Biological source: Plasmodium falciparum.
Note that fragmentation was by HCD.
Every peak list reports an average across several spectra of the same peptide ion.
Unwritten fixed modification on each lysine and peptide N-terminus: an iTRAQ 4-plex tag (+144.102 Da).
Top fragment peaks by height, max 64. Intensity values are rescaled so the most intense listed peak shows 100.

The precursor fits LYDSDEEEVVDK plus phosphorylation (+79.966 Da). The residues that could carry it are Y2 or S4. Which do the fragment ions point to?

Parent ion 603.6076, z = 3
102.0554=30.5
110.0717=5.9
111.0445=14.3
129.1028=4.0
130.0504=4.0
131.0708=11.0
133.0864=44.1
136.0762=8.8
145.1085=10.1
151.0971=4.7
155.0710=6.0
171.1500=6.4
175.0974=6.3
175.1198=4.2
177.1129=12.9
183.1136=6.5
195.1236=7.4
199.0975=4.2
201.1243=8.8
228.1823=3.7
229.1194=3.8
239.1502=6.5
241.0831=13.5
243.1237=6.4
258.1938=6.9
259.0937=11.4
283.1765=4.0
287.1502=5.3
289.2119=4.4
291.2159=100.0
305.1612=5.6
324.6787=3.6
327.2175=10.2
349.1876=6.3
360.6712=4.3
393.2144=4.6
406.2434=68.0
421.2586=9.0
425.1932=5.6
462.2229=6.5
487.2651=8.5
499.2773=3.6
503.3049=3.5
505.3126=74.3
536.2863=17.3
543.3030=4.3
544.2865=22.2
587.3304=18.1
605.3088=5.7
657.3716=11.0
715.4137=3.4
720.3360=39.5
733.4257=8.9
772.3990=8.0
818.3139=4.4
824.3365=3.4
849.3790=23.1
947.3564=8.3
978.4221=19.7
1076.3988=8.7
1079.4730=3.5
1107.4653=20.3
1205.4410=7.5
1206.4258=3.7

The site of modification is S4; the peptide is LYDS(ph)DEEEVVDK. Take b2 at 421.2586 and b3 at 536.2863: this evidence fits S4 and not Y2.

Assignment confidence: 99%
Fragment matches: 291.2159 y1, 505.3126 y3, 406.2434 y2, 720.3360 b5-H3PO4, 102.0554 imm E, 849.3790 b6-H3PO4, 1107.4653 b8-H3PO4, 978.4221 b7-H3PO4, 536.2863 b3, 241.0831 EE-H2O internal, 259.0937 EE internal, 145.1085 intact tag, 421.2586 b2, 733.4257 y5, 201.1243 EV-CO internal, 136.0762 imm Y, 1076.3988 b7, 947.3564 b6, 1205.4410 b8, 258.1938 b1, 605.3088 b4-H3PO4, 818.3139 b5, 229.1194 EV internal, 1206.4258 b8 isotope, 715.4137 y5-H2O